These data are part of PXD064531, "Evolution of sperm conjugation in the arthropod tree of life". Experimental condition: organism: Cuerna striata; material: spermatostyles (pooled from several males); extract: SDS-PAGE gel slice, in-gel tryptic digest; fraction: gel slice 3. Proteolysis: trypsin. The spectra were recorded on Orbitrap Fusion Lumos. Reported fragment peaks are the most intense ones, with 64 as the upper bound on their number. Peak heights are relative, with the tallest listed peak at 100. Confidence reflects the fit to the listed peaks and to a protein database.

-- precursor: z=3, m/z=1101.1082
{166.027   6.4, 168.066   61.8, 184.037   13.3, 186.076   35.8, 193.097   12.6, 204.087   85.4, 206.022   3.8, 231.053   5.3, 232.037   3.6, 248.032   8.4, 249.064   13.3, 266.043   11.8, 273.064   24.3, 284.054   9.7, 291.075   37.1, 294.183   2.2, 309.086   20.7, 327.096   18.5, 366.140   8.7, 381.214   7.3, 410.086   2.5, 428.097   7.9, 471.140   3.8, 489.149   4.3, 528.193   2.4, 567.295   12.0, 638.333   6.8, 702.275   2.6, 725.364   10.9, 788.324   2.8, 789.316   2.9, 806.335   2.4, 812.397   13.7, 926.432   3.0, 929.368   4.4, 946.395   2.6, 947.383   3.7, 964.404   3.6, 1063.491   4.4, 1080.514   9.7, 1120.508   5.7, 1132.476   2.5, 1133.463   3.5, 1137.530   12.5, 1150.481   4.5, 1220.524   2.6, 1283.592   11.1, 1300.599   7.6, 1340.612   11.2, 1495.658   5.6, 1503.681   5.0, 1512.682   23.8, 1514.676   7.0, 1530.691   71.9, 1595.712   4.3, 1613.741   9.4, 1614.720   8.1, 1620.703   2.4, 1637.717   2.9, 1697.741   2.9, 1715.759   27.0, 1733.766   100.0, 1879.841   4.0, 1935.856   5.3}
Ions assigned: 168.07 = HexNAc-2H2O, 186.08 = HexNAc-H2O, 204.09 = HexNAc, 294.18 = y2, 366.14 = HexHexNAc, 381.21 = y3, 528.19 = Hex2HexNAc, 567.30 = y4, 638.33 = y5, 702.28 = b7-17, 725.36 = y6, 788.32 = b8-18, 806.34 = b8, 812.40 = y7, 926.43 = y8, 946.40 = b10-18, 947.38 = b10-17, 964.40 = b10, 1063.49 = y10-17, 1080.51 = y10, 1120.51 = y11-17, 1132.48 = b11-18, 1133.46 = b11-17, 1137.53 = y11, 1150.48 = b11, 1300.60 = y12, 1530.69 = Y0, 1733.77 = Y1, 1879.84 = Y1+Fuc
Best match: ETYGPGN(+1768.64)SSAWSFK selected as M+2
Estimated confidence: 90%
Modifications: an N-glycan of composition HexNAc4Hex5Fuc1 on N7
Formula: C137H207N21O72
Calculated monoisotopic mass: 3298.3182 Da
Bond coverage: 10 of 13